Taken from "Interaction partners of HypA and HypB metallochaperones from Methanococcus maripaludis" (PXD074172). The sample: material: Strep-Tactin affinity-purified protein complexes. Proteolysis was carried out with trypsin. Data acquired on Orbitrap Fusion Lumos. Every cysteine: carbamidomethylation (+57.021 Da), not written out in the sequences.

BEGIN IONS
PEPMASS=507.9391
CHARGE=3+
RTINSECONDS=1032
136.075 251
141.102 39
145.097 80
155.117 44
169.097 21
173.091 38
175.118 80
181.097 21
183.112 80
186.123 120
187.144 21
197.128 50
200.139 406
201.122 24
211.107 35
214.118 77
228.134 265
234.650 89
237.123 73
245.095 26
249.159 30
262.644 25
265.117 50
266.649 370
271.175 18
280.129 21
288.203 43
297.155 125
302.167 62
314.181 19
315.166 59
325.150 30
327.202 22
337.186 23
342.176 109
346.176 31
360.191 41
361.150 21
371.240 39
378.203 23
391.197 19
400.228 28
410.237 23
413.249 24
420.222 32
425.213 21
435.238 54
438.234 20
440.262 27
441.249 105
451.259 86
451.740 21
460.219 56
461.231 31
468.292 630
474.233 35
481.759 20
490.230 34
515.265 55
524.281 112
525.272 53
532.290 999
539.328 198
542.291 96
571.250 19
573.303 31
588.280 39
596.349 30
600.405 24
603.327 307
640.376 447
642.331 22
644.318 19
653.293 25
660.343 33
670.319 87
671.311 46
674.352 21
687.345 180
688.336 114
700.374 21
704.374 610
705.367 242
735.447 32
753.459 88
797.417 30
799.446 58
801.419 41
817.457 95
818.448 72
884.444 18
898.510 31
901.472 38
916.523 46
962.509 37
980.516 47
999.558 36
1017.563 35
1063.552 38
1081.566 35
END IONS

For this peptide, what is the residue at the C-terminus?
Arginine, R.

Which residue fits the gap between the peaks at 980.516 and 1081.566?
Difference 101.050, in line with threonine (T) (residue mass 101.048).

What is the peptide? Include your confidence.
NLNVTYLTAPM(+15.99)IR
Estimated confidence: almost certain, 99%
Alternative assignments: none

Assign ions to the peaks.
{"y4": 532.290, "y4-CH4SO": 468.292, "y6": 704.374, "y6-CH4SO": 640.376, "a2": 200.139, "y4^2": 266.649, "y5": 603.327, "b2": 228.134, "imm. Y": 136.075, "y5-CH4SO": 539.328, "b6-H2O": 687.345, "internal-NVT-H2O": 297.155, "internal-NV-CO": 186.123, "b5-H2O": 524.281, "b3": 342.176, "b4": 441.249, "b5": 542.291, "y7": 817.457, "y4-CH4SO^2": 234.650, "y7-CH4SO": 753.459, "internal-TA-CO": 145.097, "y1": 175.118, "internal-VT-H2O": 183.112, "internal-NV": 214.118, "internal-TY-CO": 237.123, "y5^2": 302.167, "internal-NVT": 315.166, "y7-H2O": 799.446, "y4-NH3": 515.265, "y3": 435.238, "internal-TY": 265.117, "y8": 980.516, "y8-CH4SO": 916.523, "y2": 288.203, "b7-NH3": 801.419, "internal-TYL-H2O": 360.191, "internal-AP-CO": 141.102, "y3-CH4SO": 371.240, "y9-H2O": 1063.552, "internal-TA": 173.091, "b8-H2O": 901.472, "y8-H2O": 962.509, "y9-CH4SO": 1017.563, "b2-NH3": 211.107, "y9": 1081.566, "b3-NH3": 325.150, "y7-H2O^2": 400.228, "internal-PM(+15.99)": 245.095, "internal-VT": 201.122, "a4": 413.249, "internal-TYL": 378.203, "internal-LNV": 327.202, "internal-AP": 169.097, "y8-H2O^2": 481.759, "a3": 314.181, "y2-NH3": 271.175}

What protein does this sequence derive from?
Ribonucleoside-triphosphate reductase (nrdD, A0A2L1CA64), residues 137 to 149; number of other genes with the same peptide: 7.